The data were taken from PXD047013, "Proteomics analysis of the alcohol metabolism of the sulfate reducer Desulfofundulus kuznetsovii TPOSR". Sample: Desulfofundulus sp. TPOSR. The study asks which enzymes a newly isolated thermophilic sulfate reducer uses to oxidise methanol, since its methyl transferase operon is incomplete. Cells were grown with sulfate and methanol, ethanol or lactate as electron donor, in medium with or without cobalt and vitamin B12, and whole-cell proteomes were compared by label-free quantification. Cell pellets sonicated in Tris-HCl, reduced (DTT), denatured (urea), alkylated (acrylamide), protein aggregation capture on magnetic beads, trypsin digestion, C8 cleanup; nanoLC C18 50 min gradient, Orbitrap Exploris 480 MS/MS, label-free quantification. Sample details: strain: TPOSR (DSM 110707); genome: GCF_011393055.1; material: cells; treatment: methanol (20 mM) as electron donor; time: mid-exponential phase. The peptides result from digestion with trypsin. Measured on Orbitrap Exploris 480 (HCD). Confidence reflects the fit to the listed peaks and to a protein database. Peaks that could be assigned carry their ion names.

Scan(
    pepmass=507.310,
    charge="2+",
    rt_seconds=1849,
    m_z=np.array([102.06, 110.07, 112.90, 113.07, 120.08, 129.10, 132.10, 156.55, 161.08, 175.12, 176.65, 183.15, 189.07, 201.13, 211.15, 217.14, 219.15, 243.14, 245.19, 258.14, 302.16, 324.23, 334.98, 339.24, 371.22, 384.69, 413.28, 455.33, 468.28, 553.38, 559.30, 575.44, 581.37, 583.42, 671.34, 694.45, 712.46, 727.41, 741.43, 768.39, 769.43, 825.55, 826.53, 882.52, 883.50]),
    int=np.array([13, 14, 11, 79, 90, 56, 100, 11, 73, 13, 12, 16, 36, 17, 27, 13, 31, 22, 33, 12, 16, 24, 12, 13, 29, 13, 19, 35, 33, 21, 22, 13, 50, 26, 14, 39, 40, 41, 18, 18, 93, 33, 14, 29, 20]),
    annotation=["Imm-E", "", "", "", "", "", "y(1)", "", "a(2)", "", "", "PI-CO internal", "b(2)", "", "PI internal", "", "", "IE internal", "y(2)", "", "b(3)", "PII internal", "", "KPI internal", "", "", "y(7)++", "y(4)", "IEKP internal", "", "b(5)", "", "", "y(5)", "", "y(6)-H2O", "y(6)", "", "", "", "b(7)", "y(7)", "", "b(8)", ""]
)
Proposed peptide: GMIEKPIIL 99%
Theoretical neutral mass: 1012.5991 Da; Share of listed intensity explained: 54%; Backbone bonds with an ion: 6 of 8; From protein: NADH-quinone oxidoreductase subunit F (SAMN02745219_01617, A0A1M6G3T9); Cleavage: one end was not made by the enzyme; Order not fixed by the main ion series: G1-M2, P6-I7